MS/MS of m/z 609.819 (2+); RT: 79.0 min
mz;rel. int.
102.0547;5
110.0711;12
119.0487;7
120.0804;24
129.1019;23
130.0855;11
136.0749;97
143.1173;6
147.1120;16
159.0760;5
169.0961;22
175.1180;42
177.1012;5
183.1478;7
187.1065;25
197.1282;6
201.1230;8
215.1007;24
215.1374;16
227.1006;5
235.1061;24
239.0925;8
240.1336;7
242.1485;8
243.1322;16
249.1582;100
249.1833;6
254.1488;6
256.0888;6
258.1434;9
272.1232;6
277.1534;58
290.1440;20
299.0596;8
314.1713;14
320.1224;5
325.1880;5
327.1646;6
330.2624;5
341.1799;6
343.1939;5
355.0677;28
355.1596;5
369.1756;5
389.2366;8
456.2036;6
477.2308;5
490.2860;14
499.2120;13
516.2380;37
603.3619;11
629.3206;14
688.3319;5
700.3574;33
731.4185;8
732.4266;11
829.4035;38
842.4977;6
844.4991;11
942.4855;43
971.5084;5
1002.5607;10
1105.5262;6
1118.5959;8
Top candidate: IYIEALPEDR - 99%
Formula: C55H87N13O18
Matched intensity: 54%
Bond coverage: 7 of 9
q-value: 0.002
Precursor neutral mass: 1217.623 Da
Peak labels: 102.05 [imm(E)], 136.07 [imm(Y)], 175.12 [y1], 215.14 [internal IE-CO], 227.10 [internal PE], 243.13 [internal IE], 249.16 [a2], 277.15 [b2], 290.14 [y2], 314.17 [internal IEA], 477.23 [internal YIEA], 499.21 [y4-NH3], 516.24 [y4], 629.32 [y5], 700.36 [y6], 829.40 [y7], 942.49 [y8]

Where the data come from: Digestion of the proteins employed trypsin. Setup: Q Exactive, HCD.